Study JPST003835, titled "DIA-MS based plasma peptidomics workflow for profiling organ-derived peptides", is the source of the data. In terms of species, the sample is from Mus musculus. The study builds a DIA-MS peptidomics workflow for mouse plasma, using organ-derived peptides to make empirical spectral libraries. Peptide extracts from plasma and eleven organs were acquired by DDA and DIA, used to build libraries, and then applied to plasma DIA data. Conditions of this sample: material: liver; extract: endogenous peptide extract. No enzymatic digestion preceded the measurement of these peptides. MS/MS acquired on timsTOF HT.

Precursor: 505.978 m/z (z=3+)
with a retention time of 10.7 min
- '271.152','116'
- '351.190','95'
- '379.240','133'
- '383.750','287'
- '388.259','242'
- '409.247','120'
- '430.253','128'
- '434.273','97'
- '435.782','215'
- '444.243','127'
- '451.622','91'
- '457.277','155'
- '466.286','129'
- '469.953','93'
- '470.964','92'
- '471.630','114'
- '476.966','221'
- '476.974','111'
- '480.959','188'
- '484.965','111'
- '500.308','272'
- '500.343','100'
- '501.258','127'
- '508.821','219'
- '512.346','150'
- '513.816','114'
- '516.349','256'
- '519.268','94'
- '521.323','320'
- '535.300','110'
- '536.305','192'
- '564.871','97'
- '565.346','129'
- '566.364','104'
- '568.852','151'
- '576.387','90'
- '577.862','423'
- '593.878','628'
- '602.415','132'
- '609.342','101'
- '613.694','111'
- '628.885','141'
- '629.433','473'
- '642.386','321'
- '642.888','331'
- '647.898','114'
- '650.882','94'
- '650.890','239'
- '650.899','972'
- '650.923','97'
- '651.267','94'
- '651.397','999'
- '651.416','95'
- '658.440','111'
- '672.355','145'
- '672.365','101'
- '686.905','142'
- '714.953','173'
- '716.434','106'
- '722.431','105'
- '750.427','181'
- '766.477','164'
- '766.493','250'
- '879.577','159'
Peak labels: 651.397 (y(11)^2 13C) | 650.899 (y(11)^2) | 593.878 (y(10)^2) | 629.433 (y(5)) | 642.888 (y(11)-NH3^2 13C) | 642.386 (y(11)-NH3^2) | 383.750 (y(6)^2) | 500.308 (precursor-NH3^3) | 516.349 (y(4)) | 766.493 (y(6)) | 388.259 (y(3)) | 476.966 (y(12)^3) | 508.821 (y(8)^2) | 750.427 (b(7)) | 714.953 (y(12)^2) | 879.577 (y(7)) | 628.885 (b(11)^2) | 444.243 (b(8)^2) | 722.431 (a(7))
Candidate peptides:
- SKNGIHLHLKKLQ, 99%
Bonds covered: 10 of 12; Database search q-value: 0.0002; Neutral mass: 1514.912 Da; Order taken from the database: G4-I5, L12-Q13